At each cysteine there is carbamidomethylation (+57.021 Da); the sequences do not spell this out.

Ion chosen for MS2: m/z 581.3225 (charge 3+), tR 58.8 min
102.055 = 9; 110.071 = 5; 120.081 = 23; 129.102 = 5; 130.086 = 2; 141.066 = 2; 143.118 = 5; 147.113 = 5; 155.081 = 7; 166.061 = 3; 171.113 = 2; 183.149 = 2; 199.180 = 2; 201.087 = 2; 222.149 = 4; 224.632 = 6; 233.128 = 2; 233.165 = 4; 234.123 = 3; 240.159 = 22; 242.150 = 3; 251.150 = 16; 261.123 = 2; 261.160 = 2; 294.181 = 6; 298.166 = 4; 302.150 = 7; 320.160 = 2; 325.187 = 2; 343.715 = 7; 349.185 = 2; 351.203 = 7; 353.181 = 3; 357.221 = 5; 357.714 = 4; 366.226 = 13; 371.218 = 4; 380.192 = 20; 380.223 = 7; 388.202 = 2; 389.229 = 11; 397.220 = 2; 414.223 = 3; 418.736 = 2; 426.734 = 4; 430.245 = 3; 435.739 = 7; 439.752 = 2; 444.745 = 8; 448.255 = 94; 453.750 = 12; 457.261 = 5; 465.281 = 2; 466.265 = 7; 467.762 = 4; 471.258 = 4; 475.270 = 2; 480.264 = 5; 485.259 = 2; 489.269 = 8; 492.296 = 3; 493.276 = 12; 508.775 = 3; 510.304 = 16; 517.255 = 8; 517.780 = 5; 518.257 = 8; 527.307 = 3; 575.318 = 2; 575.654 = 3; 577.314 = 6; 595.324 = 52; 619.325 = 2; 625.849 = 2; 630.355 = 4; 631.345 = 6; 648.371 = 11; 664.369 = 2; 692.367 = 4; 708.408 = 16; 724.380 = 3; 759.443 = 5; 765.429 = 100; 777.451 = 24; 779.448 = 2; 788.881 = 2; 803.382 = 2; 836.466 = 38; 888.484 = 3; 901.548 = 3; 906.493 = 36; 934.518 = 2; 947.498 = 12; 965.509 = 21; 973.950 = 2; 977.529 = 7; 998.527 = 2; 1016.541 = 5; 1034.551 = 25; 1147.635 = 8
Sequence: unknown
Observed mass: 1740.946 Da

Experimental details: Protein digestion was performed with trypsin. Mass spectrometer: Orbitrap Ascend.